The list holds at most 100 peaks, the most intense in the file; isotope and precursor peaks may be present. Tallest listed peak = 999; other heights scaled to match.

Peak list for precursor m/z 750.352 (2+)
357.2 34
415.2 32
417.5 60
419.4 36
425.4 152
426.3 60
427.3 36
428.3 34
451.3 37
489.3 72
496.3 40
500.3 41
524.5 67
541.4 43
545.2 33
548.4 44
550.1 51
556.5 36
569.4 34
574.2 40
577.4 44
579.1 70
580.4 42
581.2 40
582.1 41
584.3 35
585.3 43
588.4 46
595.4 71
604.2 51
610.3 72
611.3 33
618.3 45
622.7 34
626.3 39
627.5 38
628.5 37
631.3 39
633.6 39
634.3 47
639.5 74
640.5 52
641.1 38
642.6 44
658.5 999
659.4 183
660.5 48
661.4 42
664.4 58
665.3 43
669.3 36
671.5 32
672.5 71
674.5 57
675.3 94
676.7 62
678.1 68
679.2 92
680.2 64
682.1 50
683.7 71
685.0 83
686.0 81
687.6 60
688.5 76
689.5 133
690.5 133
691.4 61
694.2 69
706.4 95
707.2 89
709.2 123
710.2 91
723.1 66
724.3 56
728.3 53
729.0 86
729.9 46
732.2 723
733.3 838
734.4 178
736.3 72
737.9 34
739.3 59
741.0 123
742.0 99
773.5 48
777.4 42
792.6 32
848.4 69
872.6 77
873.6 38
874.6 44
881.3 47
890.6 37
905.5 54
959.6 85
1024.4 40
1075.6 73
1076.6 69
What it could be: {"[Acetyl]-AAPC[Carbamidomethyl]VSYGGAVSYR": "98%"}
Mods: acetylation on the N-terminus and carbamidomethylation on C4
Molecular formula: C65H98N18O21S
Matched intensity: 23%
Organism: Homo sapiens
Precursor neutral mass: 1498.689 Da
Peaks accounted for: [(425.4, "y3"), (426.3, "y3 isotope"), (524.5, "y4"), (541.4, "b5"), (577.4, "y5-H2O"), (595.4, "y5"), (658.5, "y12(2+)"), (685.0, "y13-H2O(2+)"), (848.4, "b8"), (872.6, "y8"), (873.6, "y8 isotope"), (905.5, "b9"), (959.6, "y9"), (1075.6, "b11")]

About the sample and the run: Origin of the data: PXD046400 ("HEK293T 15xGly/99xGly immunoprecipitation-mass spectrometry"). The material is from Homo sapiens. Proteolysis was carried out with trypsin. These are CID spectra acquired on LTQ Orbitrap Elite. Fragment masses are of low resolution, good to about 0.5 m/z.